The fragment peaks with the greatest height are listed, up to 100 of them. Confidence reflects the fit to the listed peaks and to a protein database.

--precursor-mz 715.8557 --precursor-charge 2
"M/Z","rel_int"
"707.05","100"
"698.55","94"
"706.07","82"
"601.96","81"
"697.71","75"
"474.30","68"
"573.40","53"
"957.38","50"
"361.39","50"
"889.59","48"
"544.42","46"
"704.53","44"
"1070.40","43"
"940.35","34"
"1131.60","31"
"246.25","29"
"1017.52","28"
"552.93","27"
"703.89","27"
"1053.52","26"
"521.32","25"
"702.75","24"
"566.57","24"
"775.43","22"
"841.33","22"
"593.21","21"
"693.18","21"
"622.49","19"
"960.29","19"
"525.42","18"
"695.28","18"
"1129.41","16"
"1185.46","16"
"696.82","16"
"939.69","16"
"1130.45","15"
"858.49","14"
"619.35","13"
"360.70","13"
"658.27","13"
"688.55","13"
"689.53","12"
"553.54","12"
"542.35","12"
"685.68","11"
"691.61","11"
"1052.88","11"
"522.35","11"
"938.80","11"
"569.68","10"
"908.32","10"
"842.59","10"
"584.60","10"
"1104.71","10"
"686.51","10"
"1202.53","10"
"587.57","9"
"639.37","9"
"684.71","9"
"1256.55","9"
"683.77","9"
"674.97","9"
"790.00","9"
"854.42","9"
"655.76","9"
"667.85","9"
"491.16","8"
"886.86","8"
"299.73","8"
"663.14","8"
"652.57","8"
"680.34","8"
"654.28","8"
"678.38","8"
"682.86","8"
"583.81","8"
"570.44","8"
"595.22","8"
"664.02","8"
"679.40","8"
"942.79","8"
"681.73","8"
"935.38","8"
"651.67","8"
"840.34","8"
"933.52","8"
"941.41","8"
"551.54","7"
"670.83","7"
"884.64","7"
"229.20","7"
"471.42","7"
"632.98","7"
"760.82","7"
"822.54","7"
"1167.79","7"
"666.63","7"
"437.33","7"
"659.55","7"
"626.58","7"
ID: DIANGANAMVIDAR [confident, 99%]
Monoisotopic mass: 1429.6984 Da
Intensity explained: 42%
Backbone bonds with an ion: 12 of 13
Stretches of unproven order: D1-I2
Labelled peaks:
246.25	y2
361.39	y3
474.30	y4
573.40	y5
704.53	y6
775.43	y7
889.59	y8
1017.52	y10
1131.60	y11
566.57	y11^2+
1202.53	y12
601.96	y12^2+
471.42	b5
542.35	b6
858.49	b9
957.38	b10
1070.40	b11
1185.46	b12
1256.55	b13
639.37	b7-17
840.34	b9-18
841.33	b9-17
1053.52	b11-17
707.05	precursor-18^2+

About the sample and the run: Organisms in this study: Bathymodiolus thermophilus and Bathymodiolus azoricus. Conditions of this sample: material: gill tissue. Proteins were cut into peptides with trypsin. Fragment m/z values are accurate only to about 0.5.